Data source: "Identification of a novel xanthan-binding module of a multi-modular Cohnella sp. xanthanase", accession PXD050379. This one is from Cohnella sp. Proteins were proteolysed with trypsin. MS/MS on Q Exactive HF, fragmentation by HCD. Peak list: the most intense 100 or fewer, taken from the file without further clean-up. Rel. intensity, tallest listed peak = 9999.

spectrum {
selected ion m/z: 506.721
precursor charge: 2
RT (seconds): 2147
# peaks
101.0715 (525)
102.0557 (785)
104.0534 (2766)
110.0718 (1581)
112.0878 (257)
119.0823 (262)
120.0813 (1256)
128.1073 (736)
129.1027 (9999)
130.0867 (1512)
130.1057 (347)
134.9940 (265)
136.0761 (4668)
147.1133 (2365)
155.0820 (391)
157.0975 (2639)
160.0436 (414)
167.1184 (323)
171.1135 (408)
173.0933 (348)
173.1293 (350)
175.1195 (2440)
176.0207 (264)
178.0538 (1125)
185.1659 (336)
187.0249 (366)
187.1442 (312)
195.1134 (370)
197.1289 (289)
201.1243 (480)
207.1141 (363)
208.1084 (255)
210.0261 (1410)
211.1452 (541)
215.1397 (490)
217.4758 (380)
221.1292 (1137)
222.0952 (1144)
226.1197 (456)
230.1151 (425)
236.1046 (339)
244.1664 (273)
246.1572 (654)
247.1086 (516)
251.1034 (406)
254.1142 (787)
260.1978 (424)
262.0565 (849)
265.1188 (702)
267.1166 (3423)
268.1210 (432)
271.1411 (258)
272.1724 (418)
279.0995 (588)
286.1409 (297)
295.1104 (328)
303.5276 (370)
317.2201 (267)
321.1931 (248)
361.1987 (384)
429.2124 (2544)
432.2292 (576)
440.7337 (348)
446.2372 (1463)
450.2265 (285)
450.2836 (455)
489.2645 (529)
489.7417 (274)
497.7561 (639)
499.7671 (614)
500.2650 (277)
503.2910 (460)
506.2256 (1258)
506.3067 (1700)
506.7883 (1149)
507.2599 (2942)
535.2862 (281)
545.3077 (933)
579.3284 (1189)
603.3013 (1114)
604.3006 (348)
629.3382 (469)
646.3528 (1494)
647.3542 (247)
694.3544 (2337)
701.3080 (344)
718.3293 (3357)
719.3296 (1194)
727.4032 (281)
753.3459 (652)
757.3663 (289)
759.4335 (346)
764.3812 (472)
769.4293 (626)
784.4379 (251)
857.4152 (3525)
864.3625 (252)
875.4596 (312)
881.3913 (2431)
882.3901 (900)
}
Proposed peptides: {"MYDNQWR": "secure"}
Mods: none | Formula: C44H61N13O13S | Calculated mass: 1011.4233 Da | Explained intensity: 26% | Bonds covered: 5 of 6 | Protein match: Spore coat associated protein CotJA (KB449_07480, A0ABT6TEQ6) | Stretches of unproven order: N4-Q5
Marked peaks: 175.1195 is y1 +R | 361.1987 is y2 +W | 603.3013 is y4 +NQ | 718.3293 is y5 +D | 881.3913 is y6 +Y | 295.1104 is b2 +MY | 701.3080 is y5-NH3 | 864.3625 is y6-NH3 | 267.1166 is a2 | 101.0715 is imm Q | 104.0534 is imm M | 112.0878 is imm R-NH3 | 136.0761 is imm Y | 268.1210 is a2 isotope | 604.3006 is y4 isotope | 719.3296 is y5 isotope | 882.3901 is y6 isotope